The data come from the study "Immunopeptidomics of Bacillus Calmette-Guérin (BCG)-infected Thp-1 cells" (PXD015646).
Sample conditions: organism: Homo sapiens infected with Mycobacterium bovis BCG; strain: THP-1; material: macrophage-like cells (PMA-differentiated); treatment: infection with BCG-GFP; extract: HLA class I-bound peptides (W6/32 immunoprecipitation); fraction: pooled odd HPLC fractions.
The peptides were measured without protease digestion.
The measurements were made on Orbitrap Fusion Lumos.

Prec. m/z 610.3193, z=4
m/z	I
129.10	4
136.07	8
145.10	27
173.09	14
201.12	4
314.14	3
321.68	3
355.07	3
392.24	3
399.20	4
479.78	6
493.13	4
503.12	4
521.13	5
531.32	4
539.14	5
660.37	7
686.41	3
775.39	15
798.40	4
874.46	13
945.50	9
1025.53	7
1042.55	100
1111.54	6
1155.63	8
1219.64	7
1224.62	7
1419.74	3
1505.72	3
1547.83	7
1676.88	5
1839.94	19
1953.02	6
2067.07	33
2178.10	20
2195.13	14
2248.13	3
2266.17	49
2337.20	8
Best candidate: TAAQNLYEKTYLPAVDEKLRD
Estimated confidence: 99%
Modifications: none
Molecular formula: C108H172N28O36
Calculated monoisotopic mass: 2437.2489 Da
Precursor error: -0.3 ppm
Matched intensity: 84%
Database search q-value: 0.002
Protein: Apolipoprotein C-II (APOC2, P02655)
Precursor neutral mass: 2437.248 Da
Stretches of unproven order: T10-Y11, K18-D21
Assignments: immonium Y = 136.07, a2 = 145.10, b2 = 173.09, internal AQN = 314.14, y5-H2O²⁺ = 321.68, y4 = 531.32, y5 = 660.37, y6 = 775.39, y7 = 874.46, y8 = 945.50, y9-NH3 = 1025.53, y9 = 1042.55, y10 = 1155.63, y12 = 1419.74, y13 = 1547.83, y14 = 1676.88, y15 = 1839.94, y16 = 1953.02, y17 = 2067.07, y18-NH3 = 2178.10, y18 = 2195.13, y19-H2O = 2248.13, y19 = 2266.17, y20 = 2337.20